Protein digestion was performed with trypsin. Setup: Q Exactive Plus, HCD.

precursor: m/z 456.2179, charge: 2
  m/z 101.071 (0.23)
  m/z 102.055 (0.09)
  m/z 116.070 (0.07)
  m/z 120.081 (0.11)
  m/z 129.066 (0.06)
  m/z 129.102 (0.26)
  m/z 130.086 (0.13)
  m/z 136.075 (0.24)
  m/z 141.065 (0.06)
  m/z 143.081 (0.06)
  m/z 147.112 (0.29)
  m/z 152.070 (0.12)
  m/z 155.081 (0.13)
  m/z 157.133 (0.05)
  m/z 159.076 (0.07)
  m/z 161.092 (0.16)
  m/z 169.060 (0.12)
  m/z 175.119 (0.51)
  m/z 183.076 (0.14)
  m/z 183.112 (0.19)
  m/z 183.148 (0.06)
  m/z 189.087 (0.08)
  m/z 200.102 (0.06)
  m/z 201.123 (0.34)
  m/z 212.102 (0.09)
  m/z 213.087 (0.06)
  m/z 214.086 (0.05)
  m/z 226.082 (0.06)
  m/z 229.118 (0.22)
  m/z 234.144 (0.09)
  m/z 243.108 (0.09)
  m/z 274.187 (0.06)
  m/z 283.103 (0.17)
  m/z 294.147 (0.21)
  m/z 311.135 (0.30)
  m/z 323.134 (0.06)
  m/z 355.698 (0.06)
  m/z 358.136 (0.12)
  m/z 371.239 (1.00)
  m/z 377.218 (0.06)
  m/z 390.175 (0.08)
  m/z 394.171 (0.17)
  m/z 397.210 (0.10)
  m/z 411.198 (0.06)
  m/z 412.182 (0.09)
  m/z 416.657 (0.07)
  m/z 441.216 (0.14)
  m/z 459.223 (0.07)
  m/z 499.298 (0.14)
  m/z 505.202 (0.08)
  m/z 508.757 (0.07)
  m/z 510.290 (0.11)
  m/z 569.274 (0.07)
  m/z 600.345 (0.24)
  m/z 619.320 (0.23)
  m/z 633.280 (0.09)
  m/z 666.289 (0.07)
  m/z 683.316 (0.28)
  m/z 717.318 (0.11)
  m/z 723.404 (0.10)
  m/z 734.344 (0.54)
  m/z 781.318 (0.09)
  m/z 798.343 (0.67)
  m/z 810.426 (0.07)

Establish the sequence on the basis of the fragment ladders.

The precursor ion (m/z 456.2179, charge 2+) has a neutral mass of 910.421 Da.

y series (read from the C-terminus; start 19.018, water plus a proton):
y1 147.112: +128.094 = K
y2 294.147: +147.035 = M(+15.99)
y3 441.216: +147.069 = F
y4 569.274: +128.058 = Q
y5 683.316: +114.042 = N
y6 798.343: +115.027 = D
From the last y ion to the intact peptide (MH+): 113.09 = L/I

Result: IDNQFM(+15.99)K, 910.422 Da (calculated). The steps do not tell L from I, so the letters chosen there are not shown by the ladders.

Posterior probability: 99%
Peaks accounted for:
798.343,y6+
734.344,y6-CH4SO+
201.123,a2+
147.112,y1+
683.316,y5+
129.102,y1-H2O+
101.071,Imm-Q
619.320,y5-CH4SO+
229.118,b2+
294.147,y2+
441.216,y3+
130.086,y1-NH3+
358.136,DNQ internal
120.081,Imm-F
781.318,y6-NH3+
505.202,DNQF internal
390.175,NQF internal
666.289,y5-NH3+
569.274,y4+
377.218,y3-CH4SO+